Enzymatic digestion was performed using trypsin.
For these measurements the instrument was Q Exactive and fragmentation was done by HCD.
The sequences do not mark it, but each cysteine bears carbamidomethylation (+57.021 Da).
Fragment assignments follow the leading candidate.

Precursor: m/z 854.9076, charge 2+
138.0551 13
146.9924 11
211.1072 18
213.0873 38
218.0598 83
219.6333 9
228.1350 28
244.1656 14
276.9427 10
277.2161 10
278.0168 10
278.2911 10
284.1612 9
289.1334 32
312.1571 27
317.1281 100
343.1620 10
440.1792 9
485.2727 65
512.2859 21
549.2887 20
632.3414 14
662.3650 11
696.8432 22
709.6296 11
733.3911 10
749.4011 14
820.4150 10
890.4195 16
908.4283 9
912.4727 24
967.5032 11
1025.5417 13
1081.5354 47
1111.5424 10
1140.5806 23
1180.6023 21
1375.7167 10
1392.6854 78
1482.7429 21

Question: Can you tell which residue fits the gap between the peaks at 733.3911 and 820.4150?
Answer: The observed gap, 87.0239, agrees with the residue mass of serine (S), 87.0320.

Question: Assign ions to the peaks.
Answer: 244.1656 y2 | 485.2727 y5 | 632.3414 y6 | 733.3911 y7 | 820.4150 y8 | 1081.5354 y11 | 1180.6023 y12 | 1392.6854 y14 | 696.8432 y14++ | 218.0598 b2 | 317.1281 b3 | 289.1334 a3 | 213.0873 internal PD | 312.1571 internal VPD

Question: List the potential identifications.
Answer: {"CGVPDVGGFSTFPGSPK": "99%"}

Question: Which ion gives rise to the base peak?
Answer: m/z 317.1281 = b3; the first 3 residues (CGV), charge 1+.

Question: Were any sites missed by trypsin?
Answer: Count: 0.

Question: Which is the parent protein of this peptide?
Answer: Stromelysin-1 (Mmp3, P28862), residues 92 to 108 (shared; other genes: 1).